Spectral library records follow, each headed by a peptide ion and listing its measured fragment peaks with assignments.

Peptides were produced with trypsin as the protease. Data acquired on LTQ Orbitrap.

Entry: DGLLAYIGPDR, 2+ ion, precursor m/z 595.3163
120.081|15
123.080|10
129.103|12
136.076|20 "imm(Y)"
145.098|36
147.114|13
173.093|18
175.118|11 "y1"
183.149|73
199.072|12
204.100|14
211.144|54
216.100|20
239.094|11
245.078|13
258.144|11 "a3"
259.123|15
273.127|14
279.121|11
283.107|13
286.139|39 "b3"
287.137|11
288.121|14
291.136|26
299.062|10
300.130|22
301.122|51
309.118|27
318.148|40
319.130|31
327.132|39
335.194|19
336.153|9
341.216|16
345.141|23
355.069|27
357.065|36
365.144|10
400.187|16
401.188|18
411.172|11
419.194|11
427.194|9 "y4-NH3"
429.177|100
430.168|10
444.223|37 "y4"
447.186|47
557.305|22 "y5"
559.213|19
577.217|47
578.231|16
659.394|17
720.380|45 "y6"
721.366|9
752.367|25
772.475|12
791.407|66 "y7"
863.375|11
881.394|42
904.485|35 "y8"
980.472|44
1016.525|23
1017.557|14 "y9"
1093.546|21
Chance of being right: 99%

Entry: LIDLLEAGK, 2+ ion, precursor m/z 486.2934
110.071|7
115.321|2
120.081|8
123.081|4
129.102|19 "y1-H2O"
139.074|3
147.113|11 "y1"
151.076|4
162.091|9
169.088|6
175.118|7
186.124|5 "y2-H2O"
191.378|3
199.181|98 "a2"
201.124|12 "internal ID-CO"
204.135|20 "y2"
226.159|5
227.177|20 "b2"
228.177|4
229.121|24 "internal ID"
243.133|11 "internal LE"
244.168|24
245.169|26
275.173|50 "y3"
314.170|6 "internal LEA"
322.188|6
342.204|30 "b3"
368.154|5
372.222|4
373.237|5
386.207|12 "y4-H2O"
404.219|25 "y4"
443.422|4
468.209|18
469.202|10
469.342|9
471.248|13 "internal DLLE"
517.302|20 "y5"
630.391|18 "y6"
633.301|7
691.384|4
705.373|5
709.403|5
745.411|100 "y7"
745.704|8
747.433|5
759.459|5
818.487|6
858.491|19 "y8"
947.524|6
Chance of being right: 99%

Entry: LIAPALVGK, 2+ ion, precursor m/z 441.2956
110.071|12
116.071|6
120.081|29
129.102|17 "y1-H2O"
130.086|7 "y1-NH3"
136.076|14
147.113|8 "y1"
162.092|11
167.084|5
169.097|22
169.129|6
175.118|30
185.093|10
185.128|5
185.164|5
197.131|5
199.181|100 "a2"
199.223|5
204.135|14 "y2"
207.113|83
215.143|6
222.124|5
227.176|34 "b2"
229.158|6
230.112|5
235.107|5
237.132|5
240.137|20 "internal APA"
244.093|9
272.174|10
273.123|6
276.152|6
280.166|5
282.182|29 "internal IAP"
292.693|17 "y6++"
303.204|25 "y3"
325.226|14
339.190|8
343.167|5
350.133|7
353.226|24
354.217|5
379.172|5
381.251|16 "internal PALV"
403.234|13
405.170|5
406.191|9
416.294|13
423.159|14
424.183|23
452.289|13
468.272|5
487.318|12
534.266|32
567.345|7
584.378|47 "y6"
632.275|7
649.299|67
655.414|53 "y7"
680.431|6
767.465|13
768.489|11
784.488|9
873.509|7
Chance of being right: 99%

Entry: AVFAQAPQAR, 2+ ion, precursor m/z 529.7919
110.072|7
120.081|67 "imm(F)"
136.077|5
143.118|46 "a2"
158.094|5 "y1-NH3"
159.078|8
171.113|31 "b2"
175.120|36 "y1"
183.115|6
187.072|11
187.109|48
191.118|19 "internal FA-CO"
197.130|9
200.104|8 "internal AQ"
219.111|18 "internal FA"
226.122|6
233.164|5
236.137|12
271.183|7
273.164|9
316.119|7
318.183|27 "b3"
319.183|8
326.680|12
347.173|17 "internal FAQ"
377.717|7
386.721|11
389.219|5 "b4"
390.213|7
401.193|5
418.210|8 "internal FAQA"
431.238|7
454.247|19 "y4-NH3"
471.268|90 "y4"
494.310|7
503.288|8
511.344|27
512.333|24
518.270|18
542.306|80 "y5"
542.489|5
604.344|16
631.355|19
632.347|6
643.359|6
652.352|8
653.342|20 "y6-NH3"
654.306|10
668.312|7
670.364|100 "y6"
672.357|5
675.381|11
704.796|13
724.376|8 "y7-NH3"
741.403|100 "y7"
744.430|9
758.348|7
772.438|19
859.456|7
871.453|11
888.472|91 "y8"
890.470|7
946.500|7
958.487|6
Chance of being right: 99%